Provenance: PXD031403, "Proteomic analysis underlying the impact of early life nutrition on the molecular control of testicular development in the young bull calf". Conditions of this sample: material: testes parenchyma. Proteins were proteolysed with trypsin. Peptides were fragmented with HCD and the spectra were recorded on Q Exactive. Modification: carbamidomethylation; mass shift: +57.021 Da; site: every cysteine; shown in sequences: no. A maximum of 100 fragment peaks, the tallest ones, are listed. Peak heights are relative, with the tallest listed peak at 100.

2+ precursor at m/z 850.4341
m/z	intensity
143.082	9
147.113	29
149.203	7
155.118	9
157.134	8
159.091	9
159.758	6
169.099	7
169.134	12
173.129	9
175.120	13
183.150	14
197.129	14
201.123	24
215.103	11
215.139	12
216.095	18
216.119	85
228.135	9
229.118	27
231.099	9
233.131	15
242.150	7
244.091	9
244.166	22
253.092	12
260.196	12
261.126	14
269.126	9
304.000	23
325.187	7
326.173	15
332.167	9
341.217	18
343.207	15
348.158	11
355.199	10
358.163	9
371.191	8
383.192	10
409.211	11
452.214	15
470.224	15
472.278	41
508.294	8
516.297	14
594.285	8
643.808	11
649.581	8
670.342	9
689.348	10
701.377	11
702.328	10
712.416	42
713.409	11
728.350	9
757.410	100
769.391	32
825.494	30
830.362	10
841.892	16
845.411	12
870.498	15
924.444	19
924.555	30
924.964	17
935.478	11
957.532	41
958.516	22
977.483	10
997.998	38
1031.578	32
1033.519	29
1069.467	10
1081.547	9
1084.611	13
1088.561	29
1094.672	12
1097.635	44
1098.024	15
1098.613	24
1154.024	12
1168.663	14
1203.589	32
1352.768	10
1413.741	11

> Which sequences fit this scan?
{"AASGPLDMSLPSTPDIK": "very strong"}

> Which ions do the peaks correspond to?
143.082 is b(2); 147.113 is y(1); 260.196 is y(2); 269.126 is b(4)-H2O; 326.173 is int. PLD; 355.199 is int. SGPL; 383.192 is int. GPLD; 472.278 is y(4); 594.285 is b(7)-H2O; 757.410 is y(7); 830.362 is b(9); 870.498 is y(8); 957.532 is y(9); 1088.561 is y(10); 1203.589 is y(11); 1413.741 is y(13)